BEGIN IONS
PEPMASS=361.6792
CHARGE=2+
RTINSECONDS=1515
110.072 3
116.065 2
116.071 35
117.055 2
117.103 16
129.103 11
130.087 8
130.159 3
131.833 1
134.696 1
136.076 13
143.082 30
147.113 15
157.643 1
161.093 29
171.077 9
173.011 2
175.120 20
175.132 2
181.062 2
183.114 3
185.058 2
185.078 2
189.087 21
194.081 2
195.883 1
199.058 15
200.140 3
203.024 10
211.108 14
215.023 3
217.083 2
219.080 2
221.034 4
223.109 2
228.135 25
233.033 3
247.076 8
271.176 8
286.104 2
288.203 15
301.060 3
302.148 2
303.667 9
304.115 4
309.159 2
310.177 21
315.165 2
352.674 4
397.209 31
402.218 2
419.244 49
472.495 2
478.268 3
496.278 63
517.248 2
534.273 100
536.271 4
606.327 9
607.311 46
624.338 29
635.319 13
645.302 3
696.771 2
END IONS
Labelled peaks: 175.120: y1 +R; 288.203: y2 +I; 419.244: y3 +M; 534.273: y4 +D; 635.319: y5 +T; 189.087: b2 +ST; 304.115: b3 +D; 271.176: y2-NH3; 402.218: y3-NH3; 517.248: y4-NH3; 309.159: y5-H2O^2; 171.077: b2-H2O; 286.104: b3-H2O; 161.093: a2; 352.674: prec-H2O^2
Peptide: STDMIR
Confidence: near certain
Precursor error: +1.3 ppm
Backbone bonds with an ion: 5 of 5
Source protein: Paraneoplastic antigen-like protein 5 (PNMA5, Q96PV4)
Location: 283-288
Protein's organism: Homo sapiens
Measured neutral mass: 721.344 Da
Order taken from the database: none

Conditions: Species sampled: Homo sapiens. Cleaved with trypsin. Fragmentation: HCD.